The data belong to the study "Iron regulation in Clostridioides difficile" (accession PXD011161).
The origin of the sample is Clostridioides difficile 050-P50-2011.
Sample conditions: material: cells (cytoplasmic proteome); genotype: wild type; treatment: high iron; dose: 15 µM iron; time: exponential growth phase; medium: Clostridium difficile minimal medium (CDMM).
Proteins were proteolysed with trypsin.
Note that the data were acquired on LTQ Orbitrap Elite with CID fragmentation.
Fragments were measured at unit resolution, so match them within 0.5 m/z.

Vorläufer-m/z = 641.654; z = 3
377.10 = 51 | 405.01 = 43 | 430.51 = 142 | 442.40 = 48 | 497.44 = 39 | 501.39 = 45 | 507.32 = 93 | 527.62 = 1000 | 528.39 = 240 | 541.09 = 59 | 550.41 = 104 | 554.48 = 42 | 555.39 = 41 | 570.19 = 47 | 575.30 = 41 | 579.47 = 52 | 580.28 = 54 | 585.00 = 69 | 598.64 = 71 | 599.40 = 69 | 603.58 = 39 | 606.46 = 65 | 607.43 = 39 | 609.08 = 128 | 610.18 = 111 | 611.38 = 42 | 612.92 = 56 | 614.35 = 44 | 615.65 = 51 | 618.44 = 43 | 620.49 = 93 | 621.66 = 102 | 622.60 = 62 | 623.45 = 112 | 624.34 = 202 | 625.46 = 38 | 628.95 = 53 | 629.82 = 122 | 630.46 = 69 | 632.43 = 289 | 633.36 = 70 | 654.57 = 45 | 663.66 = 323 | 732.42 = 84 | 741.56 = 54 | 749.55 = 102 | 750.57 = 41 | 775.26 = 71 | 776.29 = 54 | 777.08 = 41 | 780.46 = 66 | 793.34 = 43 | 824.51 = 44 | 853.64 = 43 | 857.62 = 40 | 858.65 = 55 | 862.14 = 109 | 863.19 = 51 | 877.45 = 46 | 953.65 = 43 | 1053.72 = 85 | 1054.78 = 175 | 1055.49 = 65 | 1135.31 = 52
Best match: SLGLAGVM(ox)GGANSEITSNTK
ID confidence: highly likely, 90%
PTMs: oxidation on M8; Formula: C78H135N23O31S; Backbone bonds with an ion: 5 of 19; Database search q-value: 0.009; Observed mass: 1921.940 Da; Order not shown by the fragments: S1-L2, G3-A5, G6-V7, M8-G10, A11-I15, T16-K20
Annotation: 550.41 [y5], 741.56 [y15^2], 862.14 [y18^2], 442.40 [b5], 598.64 [b7], 430.51 [b10^2], 663.66 [y6 or y13^2]